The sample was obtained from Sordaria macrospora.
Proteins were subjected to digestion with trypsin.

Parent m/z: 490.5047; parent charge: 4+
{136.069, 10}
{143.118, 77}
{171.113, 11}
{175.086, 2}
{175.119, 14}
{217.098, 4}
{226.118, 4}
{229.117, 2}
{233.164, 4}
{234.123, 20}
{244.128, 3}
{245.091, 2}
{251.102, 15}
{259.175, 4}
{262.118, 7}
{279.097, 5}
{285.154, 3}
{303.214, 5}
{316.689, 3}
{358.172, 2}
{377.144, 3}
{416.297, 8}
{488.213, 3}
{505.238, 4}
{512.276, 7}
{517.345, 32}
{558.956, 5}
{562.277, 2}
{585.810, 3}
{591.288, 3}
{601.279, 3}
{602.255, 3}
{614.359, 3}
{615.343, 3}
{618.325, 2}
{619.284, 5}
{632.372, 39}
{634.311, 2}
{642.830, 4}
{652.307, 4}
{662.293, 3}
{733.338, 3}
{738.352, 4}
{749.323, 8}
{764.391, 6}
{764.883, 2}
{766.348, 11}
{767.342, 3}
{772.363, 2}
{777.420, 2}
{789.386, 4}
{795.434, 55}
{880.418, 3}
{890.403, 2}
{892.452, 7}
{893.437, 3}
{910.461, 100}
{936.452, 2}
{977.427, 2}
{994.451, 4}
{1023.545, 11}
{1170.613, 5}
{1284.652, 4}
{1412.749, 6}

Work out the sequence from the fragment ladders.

Precursor at m/z 490.5047 and 4+, hence neutral mass 1957.990 Da.

y series, read from the C-terminus, beginning at water plus a proton (19.018):
y1 175.119: +156.101 = R
y2 303.214: +128.095 = K
y3 416.297: +113.083 = L/I
y4 517.345: +101.048 = T
y5 632.372: +115.027 = D
y6 795.434: +163.062 = Y
y7 910.461: +115.027 = D
y8 1023.545: +113.084 = L/I
y9 1170.613: +147.068 = F
y10 1284.652: +114.039 = N
y11 1412.749: +128.097 = K
Last y ion to MH+: 546.25 = an unassigned stretch

From the N-terminus, the b series, with one proton (1.007) as its origin:
b2 171.113: +170.106 = possibly A + V, or G + L/I
b3 285.154: +114.041 = N
b 789.386: +504.232 = an unassigned stretch
b 936.452: +147.066 = F

Joining the ladders at b 285.154 and y 1412.749: 262.10 = possibly D + F

Result: [170.106 Da]N[262.10 Da]KNFLDYDTLKR, incomplete where a mass is shown. Any L could be I.

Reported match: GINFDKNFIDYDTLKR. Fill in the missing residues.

170.106 Da is GI, whose residues add up to 170.106.
262.10 Da is FD, whose residues add up to 262.095.
The whole peptide comes to 1957.990 Da, against 1957.990 measured.

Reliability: 99%
Ions assigned:
175.119 y1
303.214 y2
416.297 y3
517.345 y4
259.175 y4++
632.372 y5
316.689 y5++
795.434 y6
910.461 y7
1023.545 y8
512.276 y8++
1170.613 y9
585.810 y9++
1284.652 y10
642.830 y10++
1412.749 y11
764.391 y12++
558.956 y13+++
171.113 b2
285.154 b3
789.386 b7
936.452 b8
614.359 y5-H2O
615.343 y5-NH3
777.420 y6-H2O
892.452 y7-H2O
893.437 y7-NH3
143.118 a2
229.117 int ID
234.123 int NF-CO
244.128 int DK
251.102 int DY-CO
262.118 int NF
279.097 int DY
358.172 int DKN
377.144 int NFD
505.238 int NFDK